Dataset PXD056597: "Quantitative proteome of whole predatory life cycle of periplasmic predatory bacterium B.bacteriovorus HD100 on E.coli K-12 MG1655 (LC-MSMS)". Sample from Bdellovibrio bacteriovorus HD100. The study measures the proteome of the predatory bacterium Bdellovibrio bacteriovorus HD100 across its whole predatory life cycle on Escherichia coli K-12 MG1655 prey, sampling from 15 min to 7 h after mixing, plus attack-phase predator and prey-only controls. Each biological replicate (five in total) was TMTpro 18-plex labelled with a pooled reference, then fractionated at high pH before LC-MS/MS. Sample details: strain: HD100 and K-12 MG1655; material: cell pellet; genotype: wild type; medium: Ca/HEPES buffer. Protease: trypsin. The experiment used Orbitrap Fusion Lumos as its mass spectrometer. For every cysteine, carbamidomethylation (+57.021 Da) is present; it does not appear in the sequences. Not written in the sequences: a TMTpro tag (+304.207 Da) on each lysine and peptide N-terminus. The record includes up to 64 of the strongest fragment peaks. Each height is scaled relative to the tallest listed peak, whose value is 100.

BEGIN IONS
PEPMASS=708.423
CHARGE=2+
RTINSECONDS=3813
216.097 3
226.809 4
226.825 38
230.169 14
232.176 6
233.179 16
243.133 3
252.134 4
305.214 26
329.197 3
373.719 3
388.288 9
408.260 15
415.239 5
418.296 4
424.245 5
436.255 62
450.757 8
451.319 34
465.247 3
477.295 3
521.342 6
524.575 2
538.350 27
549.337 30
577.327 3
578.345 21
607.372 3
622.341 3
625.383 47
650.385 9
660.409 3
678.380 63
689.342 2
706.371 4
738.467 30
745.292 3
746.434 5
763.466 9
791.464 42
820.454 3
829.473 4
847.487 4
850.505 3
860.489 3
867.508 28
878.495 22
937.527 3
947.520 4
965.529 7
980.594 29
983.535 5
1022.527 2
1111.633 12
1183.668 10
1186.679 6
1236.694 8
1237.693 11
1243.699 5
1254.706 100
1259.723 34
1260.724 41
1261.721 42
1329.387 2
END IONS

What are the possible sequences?
  MIEISSK	99%

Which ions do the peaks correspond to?
mz,ion
678.380,b3
436.255,b1
625.383,y3
791.464,b4
451.319,y1
738.467,y4
549.337,b2
980.594,y6
867.508,y5
538.350,y2
305.214,tag ion
878.495,b5
408.260,a1
763.466,a4
650.385,a3
965.529,b6
521.342,a2
947.520,b6-H2O
850.505,a5
860.489,b5-H2O
937.527,a6
607.372,y3-H2O
243.133,int IE